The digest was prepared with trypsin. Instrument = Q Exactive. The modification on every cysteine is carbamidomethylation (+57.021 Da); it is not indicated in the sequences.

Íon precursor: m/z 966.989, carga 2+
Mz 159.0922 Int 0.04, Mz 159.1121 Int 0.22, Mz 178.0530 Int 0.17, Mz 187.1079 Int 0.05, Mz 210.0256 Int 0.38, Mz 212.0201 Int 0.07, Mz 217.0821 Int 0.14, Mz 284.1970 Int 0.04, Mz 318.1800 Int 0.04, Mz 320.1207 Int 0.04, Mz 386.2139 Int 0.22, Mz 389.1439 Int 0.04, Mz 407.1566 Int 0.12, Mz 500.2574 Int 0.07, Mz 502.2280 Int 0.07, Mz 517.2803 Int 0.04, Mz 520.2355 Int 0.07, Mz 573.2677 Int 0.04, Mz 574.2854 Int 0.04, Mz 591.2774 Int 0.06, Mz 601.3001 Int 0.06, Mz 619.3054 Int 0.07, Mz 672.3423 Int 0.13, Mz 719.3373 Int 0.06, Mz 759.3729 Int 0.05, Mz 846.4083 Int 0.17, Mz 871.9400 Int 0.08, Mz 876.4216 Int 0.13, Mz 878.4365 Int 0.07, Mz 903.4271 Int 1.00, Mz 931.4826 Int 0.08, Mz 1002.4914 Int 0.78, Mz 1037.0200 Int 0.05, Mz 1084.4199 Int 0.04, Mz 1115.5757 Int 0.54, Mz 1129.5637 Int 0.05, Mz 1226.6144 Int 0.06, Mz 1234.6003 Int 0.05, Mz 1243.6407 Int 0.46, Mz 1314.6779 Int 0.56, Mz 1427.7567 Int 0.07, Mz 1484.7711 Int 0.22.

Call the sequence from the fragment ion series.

Precursor m/z 966.989, charge 2+, neutral mass 1931.963 Da.

y ladder, read from the C-terminal end, beginning with water plus a proton (19.018):
y? 386.2139: +367.1961 = a stretch that the mass alone does not identify
y? 500.2574: +114.0435 = N
y? 601.3001: +101.0427 = T
y? 672.3423: +71.0422 = A
y? 759.3729: +87.0306 = S
y? 846.4083: +87.0354 = S
y? 903.4271: +57.0188 = G
y? 1002.4914: +99.0643 = V
y? 1115.5757: +113.0843 = L/I
y? 1243.6407: +128.0650 = Q
y? 1314.6779: +71.0372 = A
y? 1427.7567: +113.0788 = L/I
y? 1484.7711: +57.0144 = G
Last y ion to MH+: 448.20 = a stretch that the mass alone does not identify

b series | from N-terminus | start H+ (1.007):
b2 187.1079: +186.1006 = a gap that fits S + V (order open)
b? 619.3054: +432.1975 = a stretch that the mass alone does not identify
b? 931.4826: +312.1772 = a stretch that the mass alone does not identify

Between the cleavages of b 187.1079 and y 1484.7711, by the precursor mass: 262.10 = a gap that fits D + F, or M + M (order open)

Reading, N- to C-terminus: <186.1006><262.10>GLAQLVGSSATN<367.1961> (unresolved stretches are given as masses). I and L are not distinguished.

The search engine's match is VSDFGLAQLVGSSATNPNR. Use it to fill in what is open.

The gap of 186.1006 is VS, calculated 186.100.
The gap of 262.10 is DF, calculated 262.095.
The gap of 367.1961 is PNR, calculated 367.197.
The peptide's calculated mass is 1931.970 Da.

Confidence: 99%
Fragment annotation: y3 at 386.2139, y4 at 500.2574, y5 at 601.3001, y6 at 672.3423, y7 at 759.3729, y8 at 846.4083, y9 at 903.4271, y10 at 1002.4914, y11 at 1115.5757, y12 at 1243.6407, y13 at 1314.6779, y14 at 1427.7567, y15 at 1484.7711, b2 at 187.1079, b6 at 619.3054, b9 at 931.4826, y12-NH3 at 1226.6144, a2 at 159.1121, int. FGL at 318.1800, int. DFG at 320.1207, int. SDFG at 407.1566